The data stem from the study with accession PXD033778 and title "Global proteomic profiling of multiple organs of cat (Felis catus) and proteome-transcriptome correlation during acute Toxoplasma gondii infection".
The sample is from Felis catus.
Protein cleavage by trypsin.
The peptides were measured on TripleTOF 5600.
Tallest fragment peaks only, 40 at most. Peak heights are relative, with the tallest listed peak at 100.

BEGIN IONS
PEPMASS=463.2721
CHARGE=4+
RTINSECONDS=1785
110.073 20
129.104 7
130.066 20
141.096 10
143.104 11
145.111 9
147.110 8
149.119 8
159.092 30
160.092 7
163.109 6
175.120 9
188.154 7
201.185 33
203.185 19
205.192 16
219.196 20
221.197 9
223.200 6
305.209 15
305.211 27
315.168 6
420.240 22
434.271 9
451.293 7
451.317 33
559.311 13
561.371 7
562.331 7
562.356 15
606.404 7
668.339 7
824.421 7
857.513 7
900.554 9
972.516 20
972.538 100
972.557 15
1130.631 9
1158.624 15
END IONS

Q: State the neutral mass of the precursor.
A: Neutral mass = 4 × (m/z − 1.00728) = 1849.059 Da.

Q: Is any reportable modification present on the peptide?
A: Yes. Modification(s): an iTRAQ 8-plex tag on the N-terminus and an iTRAQ 8-plex tag on K10.

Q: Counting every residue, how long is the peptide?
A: A total of 10 residues.

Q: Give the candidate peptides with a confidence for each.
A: {"(itraq8)-DRPLADWLQK(itraq8)": 0.99}

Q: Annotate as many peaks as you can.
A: 159.09 -> Imm-W; 305.21 -> whole tag; 420.24 -> b1; 451.32 -> y1; 559.31 -> b2-17; 562.36 -> y2-17; 857.51 -> b5; 972.54 -> b6; 1158.62 -> b7

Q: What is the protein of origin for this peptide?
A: Phosphatidylinositol-4-phosphate 3-kinase (PIK3C2B, A0ABI7Y1A0), residues 1153 to 1162.

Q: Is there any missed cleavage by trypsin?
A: Count: 0.

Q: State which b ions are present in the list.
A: b1, b5, b6 and b7.

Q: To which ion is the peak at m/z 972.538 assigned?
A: mz=972.538; ion=b6; description=the first 6 residues (DRPLAD), charge 1+